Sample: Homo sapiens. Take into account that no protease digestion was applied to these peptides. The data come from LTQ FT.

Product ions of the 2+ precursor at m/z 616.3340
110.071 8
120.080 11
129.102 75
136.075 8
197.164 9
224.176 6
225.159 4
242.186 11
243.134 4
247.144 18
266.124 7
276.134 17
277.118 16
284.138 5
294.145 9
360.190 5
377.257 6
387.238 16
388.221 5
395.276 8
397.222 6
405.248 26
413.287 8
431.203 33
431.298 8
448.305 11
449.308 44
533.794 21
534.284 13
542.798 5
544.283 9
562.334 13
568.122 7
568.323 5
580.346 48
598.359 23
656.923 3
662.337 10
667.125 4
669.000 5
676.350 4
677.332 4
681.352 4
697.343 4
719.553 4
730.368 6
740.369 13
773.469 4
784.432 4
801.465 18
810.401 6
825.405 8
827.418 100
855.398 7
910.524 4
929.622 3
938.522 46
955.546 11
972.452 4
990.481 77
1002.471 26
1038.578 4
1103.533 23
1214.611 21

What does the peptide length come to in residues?
9 residues long.

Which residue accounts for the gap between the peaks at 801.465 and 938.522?
It works out to 137.057, which fits histidine (H) (residue mass 137.059).

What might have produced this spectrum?
KLYPWIHQF (99%)

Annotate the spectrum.
* 294.15 = y2 +QF
* 431.20 = y3 +H
* 544.28 = y4 +I
* 730.37 = y5 +W
* 827.42 = y6 +P
* 990.48 = y7 +Y
* 242.19 = b2 +KL
* 405.25 = b3 +Y
* 801.47 = b6 +PWI
* 938.52 = b7 +H
* 533.79 = b8++ +Q
* 276.13 = y2-H2O
* 277.12 = y2-NH3
* 224.18 = b2-H2O
* 225.16 = b2-NH3
* 387.24 = b3-H2O
* 388.22 = b3-NH3
* 784.43 = b6-NH3
* 377.26 = a3
* 773.47 = a6
* 910.52 = a7
* 266.12 = internal-HQ
* 284.14 = internal-PW
* 397.22 = internal-PWI
* 534.28 = internal-PWIH
* 662.34 = internal-PWIHQ
* 110.07 = imm(H)
* 120.08 = imm(F)
* 136.08 = imm(Y)

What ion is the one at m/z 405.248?
The m/z 405.248 peak is b3, meaning the first 3 residues (KLY), charge 1+.

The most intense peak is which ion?
Ion y6 is the peak at m/z 827.418: the last 6 residues (PWIHQF), charge 1+.

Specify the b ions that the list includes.
b2, b3, b6, b7 and b8.